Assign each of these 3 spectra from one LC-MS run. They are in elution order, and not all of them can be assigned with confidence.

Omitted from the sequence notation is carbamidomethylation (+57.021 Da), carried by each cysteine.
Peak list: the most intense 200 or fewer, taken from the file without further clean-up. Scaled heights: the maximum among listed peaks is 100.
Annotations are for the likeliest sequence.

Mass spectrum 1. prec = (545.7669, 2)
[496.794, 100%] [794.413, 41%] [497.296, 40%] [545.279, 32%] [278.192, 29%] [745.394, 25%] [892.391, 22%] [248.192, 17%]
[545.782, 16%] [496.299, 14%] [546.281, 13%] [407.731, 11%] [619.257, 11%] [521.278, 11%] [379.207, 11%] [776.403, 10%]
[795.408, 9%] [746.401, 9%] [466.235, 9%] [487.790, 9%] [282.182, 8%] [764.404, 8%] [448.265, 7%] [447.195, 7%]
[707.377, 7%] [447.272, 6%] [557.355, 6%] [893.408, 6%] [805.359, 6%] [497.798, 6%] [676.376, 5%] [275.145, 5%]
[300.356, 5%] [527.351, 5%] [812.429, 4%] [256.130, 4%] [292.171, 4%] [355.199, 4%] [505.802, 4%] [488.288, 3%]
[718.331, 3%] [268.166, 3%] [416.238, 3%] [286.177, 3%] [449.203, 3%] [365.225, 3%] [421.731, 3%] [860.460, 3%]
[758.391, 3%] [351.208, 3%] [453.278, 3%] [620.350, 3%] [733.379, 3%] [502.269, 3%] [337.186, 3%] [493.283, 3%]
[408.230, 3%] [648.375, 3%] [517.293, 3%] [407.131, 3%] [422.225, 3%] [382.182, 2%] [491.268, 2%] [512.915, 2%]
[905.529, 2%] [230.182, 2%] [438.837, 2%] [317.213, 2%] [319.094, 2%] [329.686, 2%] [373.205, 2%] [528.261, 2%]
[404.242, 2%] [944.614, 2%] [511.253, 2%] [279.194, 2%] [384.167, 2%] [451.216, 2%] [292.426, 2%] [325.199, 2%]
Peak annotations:
  278.192 y2 +PR(+6)
  365.225 y3 +S
  619.257 y5 +S(ph)S
  718.331 y6 +V
  805.359 y7 +S
  892.391 y8 +S
  286.177 b3 +VVS
  373.205 b4 +S
  521.278 y5-H3PO4
  620.350 y6-H3PO4
  707.377 y7-H3PO4
  794.413 y8-H3PO4
  268.166 b3-H2O
  355.199 b4-H2O
  279.194 y2 13C
Putative peptide: VVSSVS(ph)SSPR(+6)
P(correct): 0.55
Other contenders: VVSSVSS(ph)SPR(+6) (0.30); VVSSVSSS(ph)PR(+6) (0.15)
The fragments leave the site open.

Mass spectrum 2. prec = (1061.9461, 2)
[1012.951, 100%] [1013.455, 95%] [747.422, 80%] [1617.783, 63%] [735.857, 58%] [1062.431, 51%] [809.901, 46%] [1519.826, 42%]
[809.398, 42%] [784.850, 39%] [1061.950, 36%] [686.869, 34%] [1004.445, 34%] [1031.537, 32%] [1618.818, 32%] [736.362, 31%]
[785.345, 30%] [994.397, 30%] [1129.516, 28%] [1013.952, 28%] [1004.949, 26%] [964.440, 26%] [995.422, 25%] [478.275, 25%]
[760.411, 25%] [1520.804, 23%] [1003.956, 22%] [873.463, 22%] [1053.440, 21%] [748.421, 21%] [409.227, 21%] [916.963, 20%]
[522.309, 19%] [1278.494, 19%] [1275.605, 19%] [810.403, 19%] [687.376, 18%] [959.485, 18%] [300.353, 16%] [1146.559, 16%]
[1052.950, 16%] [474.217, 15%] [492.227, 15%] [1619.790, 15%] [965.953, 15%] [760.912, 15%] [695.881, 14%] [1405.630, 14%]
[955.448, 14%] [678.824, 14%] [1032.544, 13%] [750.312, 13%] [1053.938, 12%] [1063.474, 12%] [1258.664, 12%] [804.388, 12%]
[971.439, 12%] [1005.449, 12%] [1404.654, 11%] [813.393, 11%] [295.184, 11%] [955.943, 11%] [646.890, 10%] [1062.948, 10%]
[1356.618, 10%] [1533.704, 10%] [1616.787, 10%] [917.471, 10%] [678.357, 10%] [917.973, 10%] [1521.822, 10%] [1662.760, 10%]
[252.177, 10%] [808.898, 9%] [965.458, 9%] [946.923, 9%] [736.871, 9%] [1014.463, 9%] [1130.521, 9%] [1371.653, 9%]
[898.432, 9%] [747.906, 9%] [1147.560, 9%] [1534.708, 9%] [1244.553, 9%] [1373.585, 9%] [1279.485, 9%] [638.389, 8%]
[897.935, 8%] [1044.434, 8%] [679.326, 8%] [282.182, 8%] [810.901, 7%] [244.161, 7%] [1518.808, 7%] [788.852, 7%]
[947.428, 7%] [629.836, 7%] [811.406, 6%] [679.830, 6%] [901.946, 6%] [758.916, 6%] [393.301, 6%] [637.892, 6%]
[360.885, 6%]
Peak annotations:
  295.184 y2 +NR(+6)
  409.227 y3 +N
  522.309 y4 +L
  747.422 y6 +PQ
  971.439 y8 +GS(ph)
  1129.516 y10 +GT
  1244.553 y11 +D
  1373.585 y12 +E
  946.923 y16++
  1004.445 y17++ +D
  492.227 b4
  750.312 b6 +EE
  873.463 y8-H3PO4
  1031.537 y10-H3PO4
  1146.559 y11-H3PO4
  1275.605 y12-H3PO4
  1404.654 y13-H3PO4
  1533.704 y14-H3PO4
  897.935 y16-H3PO4++
  955.448 y17-H3PO4++
  995.422 y17-H2O++
  474.217 b4-H2O
  1278.494 b12-H3PO4
  1052.950 p-H2O++
  1061.950 p++
  748.421 y6 13C
  898.432 y16-H3PO4++ 13C
  947.428 y16++ 13C
  955.943 y17-H3PO4++ 13C
  1004.949 y17++ 13C
  1005.449 y17++ 13C2
  1032.544 y10-H3PO4 13C
  1130.521 y10 13C
  1147.560 y11-H3PO4 13C
  1534.708 y14-H3PO4 13C
Putative peptide: DDK(+4)EEEEDGTGS(ph)PQLNNR(+6)
P(correct): 0.99
Modifications: a SILAC label on K3, phosphorylation on S12 and a heavy SILAC label on R18
Formula: C73[13C]6H122[2H]4N25O41P

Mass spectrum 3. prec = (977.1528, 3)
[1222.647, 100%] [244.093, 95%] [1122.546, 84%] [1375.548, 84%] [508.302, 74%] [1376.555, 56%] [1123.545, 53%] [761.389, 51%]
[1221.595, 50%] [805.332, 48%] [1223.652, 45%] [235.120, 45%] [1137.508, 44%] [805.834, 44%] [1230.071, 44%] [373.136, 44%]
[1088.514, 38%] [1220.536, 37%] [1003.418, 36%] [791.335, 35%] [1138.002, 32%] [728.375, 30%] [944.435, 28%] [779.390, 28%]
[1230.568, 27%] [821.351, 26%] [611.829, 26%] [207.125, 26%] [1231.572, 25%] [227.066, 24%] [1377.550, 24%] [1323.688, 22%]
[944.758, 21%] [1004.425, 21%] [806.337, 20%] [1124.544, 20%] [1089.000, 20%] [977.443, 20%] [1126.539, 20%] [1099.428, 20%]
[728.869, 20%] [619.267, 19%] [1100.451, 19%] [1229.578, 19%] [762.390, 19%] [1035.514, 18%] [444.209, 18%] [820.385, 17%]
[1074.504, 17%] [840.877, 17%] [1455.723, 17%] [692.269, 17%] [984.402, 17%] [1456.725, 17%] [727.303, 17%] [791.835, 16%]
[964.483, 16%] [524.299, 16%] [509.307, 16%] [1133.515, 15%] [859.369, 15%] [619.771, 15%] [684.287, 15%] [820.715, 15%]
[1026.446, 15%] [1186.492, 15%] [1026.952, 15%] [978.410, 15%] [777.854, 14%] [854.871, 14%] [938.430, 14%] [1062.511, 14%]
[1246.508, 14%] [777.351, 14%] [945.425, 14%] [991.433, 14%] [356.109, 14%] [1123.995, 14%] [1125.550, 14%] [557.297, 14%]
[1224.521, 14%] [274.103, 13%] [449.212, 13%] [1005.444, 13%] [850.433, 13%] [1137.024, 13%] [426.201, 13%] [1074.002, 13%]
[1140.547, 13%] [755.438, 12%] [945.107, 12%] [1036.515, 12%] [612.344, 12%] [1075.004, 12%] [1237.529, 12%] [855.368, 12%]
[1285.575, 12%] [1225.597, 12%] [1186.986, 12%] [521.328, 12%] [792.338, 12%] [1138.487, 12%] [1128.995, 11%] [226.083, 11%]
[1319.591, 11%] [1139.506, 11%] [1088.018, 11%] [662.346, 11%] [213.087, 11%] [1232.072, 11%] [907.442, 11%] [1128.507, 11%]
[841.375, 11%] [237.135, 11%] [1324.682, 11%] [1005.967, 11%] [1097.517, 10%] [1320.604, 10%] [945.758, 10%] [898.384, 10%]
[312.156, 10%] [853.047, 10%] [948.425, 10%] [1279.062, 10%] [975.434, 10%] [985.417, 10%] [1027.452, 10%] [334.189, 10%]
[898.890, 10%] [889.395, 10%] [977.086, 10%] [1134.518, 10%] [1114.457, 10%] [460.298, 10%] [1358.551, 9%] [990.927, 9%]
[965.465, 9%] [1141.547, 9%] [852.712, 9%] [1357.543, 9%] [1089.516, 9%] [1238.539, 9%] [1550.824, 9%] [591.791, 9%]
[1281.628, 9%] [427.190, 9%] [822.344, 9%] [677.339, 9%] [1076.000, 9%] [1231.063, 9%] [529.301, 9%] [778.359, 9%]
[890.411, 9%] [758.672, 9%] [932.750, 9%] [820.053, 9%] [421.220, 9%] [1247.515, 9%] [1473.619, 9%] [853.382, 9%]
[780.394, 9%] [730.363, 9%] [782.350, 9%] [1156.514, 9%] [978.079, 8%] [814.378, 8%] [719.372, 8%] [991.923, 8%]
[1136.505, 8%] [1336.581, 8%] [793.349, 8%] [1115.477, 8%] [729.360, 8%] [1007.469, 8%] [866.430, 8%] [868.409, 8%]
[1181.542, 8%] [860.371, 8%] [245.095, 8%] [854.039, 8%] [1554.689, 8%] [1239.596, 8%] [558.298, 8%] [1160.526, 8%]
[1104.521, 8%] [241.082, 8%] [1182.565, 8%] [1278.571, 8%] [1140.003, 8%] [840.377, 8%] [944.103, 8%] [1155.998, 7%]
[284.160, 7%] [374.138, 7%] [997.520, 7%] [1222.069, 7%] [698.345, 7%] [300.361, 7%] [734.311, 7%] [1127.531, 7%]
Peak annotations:
  521.328 y5
  755.438 y7 +PH
  997.520 y9 +NQ
  1222.647 y11 +PQ
  611.829 y11++
  1323.688 y12 +T
  662.346 y12++
  1550.824 y14 +NL
  1088.018 b19++
  684.287 b6-H3PO4
  868.409 b8-H3PO4
  1182.565 b11-H3PO4
  591.791 b11-H3PO4++
  1281.628 b12-H3PO4
  698.345 b13-H3PO4++
  1223.652 y11 13C
  1324.682 y12 13C
Putative peptide: S(ph)ISK(+4)DS(ph)LASNIVNLTPQNQPHPTATK(+4)
P(correct): 0.35
Other contenders: S(ph)IS(ph)K(+4)DSLASNIVNLTPQNQPHPTATK(+4) (0.30); S(ph)ISK(+4)DSLAS(ph)NIVNLTPQNQPHPTATK(+4) (0.10)
The fragments leave the site open.

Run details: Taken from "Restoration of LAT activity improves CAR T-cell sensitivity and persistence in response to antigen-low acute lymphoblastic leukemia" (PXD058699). The sample derives from Homo sapiens. Recorded for this sample: strain: Jurkat (CD22BBz CAR clone) co-incubated with NALM6; material: cells; time: 15 min co-incubation; extract: phosphopeptides (TiO2 and Fe-NTA enrichment); fraction: high pH fraction 11. For digestion, trypsin was used. The fragmentation method was HCD, and the measurements were made on Q Exactive HF-X.